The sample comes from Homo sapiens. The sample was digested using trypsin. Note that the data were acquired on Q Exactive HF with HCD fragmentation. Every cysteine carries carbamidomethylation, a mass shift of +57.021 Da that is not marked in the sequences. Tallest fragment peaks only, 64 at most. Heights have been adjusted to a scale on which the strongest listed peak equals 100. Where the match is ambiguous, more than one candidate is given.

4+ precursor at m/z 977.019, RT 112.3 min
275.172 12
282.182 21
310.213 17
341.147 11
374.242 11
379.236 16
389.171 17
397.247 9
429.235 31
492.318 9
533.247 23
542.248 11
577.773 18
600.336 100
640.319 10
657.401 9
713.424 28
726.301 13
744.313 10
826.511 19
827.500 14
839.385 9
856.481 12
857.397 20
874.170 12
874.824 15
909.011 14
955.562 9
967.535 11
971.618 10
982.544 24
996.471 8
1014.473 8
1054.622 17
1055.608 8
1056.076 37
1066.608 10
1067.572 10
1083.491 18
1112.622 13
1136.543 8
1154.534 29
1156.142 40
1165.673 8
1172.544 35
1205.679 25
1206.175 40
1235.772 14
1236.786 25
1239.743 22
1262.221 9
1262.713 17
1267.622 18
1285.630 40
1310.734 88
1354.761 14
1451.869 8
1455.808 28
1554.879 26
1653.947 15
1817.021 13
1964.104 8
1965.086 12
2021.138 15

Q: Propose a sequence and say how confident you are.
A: VTVEPQDSGTSALPLVSLFFYVVTDGKEVLLPEVGAK [0.90]

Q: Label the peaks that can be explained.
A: 275.172 -> y3+, 282.182 -> b3-H2O+, 310.213 -> int(PLV), 341.147 -> int(PQD), 374.242 -> y4+, 397.247 -> int(PLVS), 429.235 -> b4+, 600.336 -> y6+, 657.401 -> int(PLVSLF), 713.424 -> y7+, 826.511 -> y8+, 839.385 -> b8-NH3+, 874.170 -> y24+++, 909.011 -> y17++, 982.544 -> y18++, 996.471 -> b10-H2O+, 1014.473 -> b10+, 1054.622 -> y10+, 1056.076 -> y19++, 1083.491 -> b11-H2O+, 1112.622 -> y20++, 1154.534 -> b12-H2O+, 1156.142 -> y21++, 1165.673 -> y11-NH3+, 1172.544 -> b12+, 1205.679 -> y22++, 1206.175 -> y22++ isotope, 1239.743 -> y12+, 1262.221 -> y23++, 1262.713 -> y23++ isotope, 1267.622 -> b13-H2O+, 1285.630 -> b13+, 1310.734 -> y24++, 1354.761 -> y13+, 1455.808 -> y14+, 1554.879 -> y15+, 1653.947 -> y16+, 1817.021 -> y17+, 1964.104 -> y18+